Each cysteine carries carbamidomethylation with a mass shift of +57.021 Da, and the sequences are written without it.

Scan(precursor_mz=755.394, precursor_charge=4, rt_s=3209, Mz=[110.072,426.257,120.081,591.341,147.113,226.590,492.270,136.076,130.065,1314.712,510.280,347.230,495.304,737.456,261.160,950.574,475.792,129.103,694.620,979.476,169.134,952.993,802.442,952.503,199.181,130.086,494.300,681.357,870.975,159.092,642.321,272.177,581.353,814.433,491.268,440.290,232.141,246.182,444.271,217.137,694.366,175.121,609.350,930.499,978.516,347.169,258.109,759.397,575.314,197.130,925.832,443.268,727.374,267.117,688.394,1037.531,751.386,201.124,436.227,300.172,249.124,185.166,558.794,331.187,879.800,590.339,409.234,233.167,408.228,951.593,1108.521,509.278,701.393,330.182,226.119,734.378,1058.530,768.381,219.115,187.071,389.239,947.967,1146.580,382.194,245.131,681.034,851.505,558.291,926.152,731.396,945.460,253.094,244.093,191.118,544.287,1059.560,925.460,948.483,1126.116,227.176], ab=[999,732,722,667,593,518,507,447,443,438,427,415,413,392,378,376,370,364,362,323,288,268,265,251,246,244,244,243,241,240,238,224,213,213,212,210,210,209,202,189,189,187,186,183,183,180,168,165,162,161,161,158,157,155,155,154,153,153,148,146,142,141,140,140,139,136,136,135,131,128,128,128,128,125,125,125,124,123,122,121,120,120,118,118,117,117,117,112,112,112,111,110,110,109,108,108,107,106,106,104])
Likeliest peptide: LMHDASLPLHYLSGNFAPIRDETPPVK
P(correct): 0.90
Formula: C137H212N36O39S | Precursor neutral mass: 3017.547 Da | Order not shown by the fragments: L1-M2, D4-L7, P8-L9, S13-F16, A17-T23
Labelled peaks:
110.072  imm. H
120.081  imm. F
129.103  y1-H2O
130.086  y1-NH3
136.076  imm. Y
147.113  y1
217.137  a2
245.131  b2
246.182  y2
382.194  b3
408.228  y11+++
440.290  y4
558.291  b10++
558.794  b10++ isotope
681.034  y18+++
694.366  y25++++
694.620  y25++++ isotope
759.397  b14-H2O++
768.381  b7
814.433  y15++
870.975  y16++
879.800  y24+++
925.460  b17-H2O++
952.503  y17++
978.516  b9
1126.116  y20++

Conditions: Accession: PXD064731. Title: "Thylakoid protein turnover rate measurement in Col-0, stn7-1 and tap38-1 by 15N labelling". This one is from Arabidopsis thaliana. Experimental condition: strain: Col-0; genotype: wild type; treatment: 15N metabolic labelling. The digesting enzyme was trypsin. The instrument was Orbitrap Exploris 240, and the fragmentation method was HCD.